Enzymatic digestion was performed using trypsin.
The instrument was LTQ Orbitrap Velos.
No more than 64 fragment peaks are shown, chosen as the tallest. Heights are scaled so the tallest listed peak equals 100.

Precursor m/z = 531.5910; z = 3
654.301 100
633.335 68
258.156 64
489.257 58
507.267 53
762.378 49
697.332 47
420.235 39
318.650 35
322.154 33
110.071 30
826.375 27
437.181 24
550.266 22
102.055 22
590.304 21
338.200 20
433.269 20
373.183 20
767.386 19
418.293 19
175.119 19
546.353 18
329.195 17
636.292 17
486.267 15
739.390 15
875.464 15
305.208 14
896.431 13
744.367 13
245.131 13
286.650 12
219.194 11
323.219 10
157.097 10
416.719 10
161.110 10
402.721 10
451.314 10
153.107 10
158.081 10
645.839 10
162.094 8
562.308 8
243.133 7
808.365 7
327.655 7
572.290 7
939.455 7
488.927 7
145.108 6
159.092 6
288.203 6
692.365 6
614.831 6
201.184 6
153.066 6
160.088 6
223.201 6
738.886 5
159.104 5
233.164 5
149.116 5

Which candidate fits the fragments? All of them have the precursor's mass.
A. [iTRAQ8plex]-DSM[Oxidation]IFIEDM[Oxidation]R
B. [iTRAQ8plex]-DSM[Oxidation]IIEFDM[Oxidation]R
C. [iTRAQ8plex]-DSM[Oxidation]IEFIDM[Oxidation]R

Select C ([iTRAQ8plex]-DSM[Oxidation]IEFIDM[Oxidation]R).

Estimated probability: 99%
Assigned peaks:
m/z 102.055: E immonium
m/z 153.066: y2-NH3 2+
m/z 175.119: y1
m/z 243.133: internal IE
m/z 258.156: y2-CH4SO
m/z 322.154: y2
m/z 373.183: y3-CH4SO
m/z 420.235: b1
m/z 437.181: y3
m/z 486.267: y4-CH4SO
m/z 489.257: b2-H2O
m/z 507.267: b2
m/z 550.266: y4
m/z 590.304: b3-CH4SO
m/z 633.335: y5-CH4SO
m/z 636.292: b3-H2O
m/z 654.301: b3
m/z 697.332: y5
m/z 739.390: a4
m/z 762.378: y6-CH4SO
m/z 767.386: b4
m/z 808.365: y6-H2O
m/z 826.375: y6
m/z 875.464: y7-CH4SO
m/z 896.431: b5
m/z 939.455: y7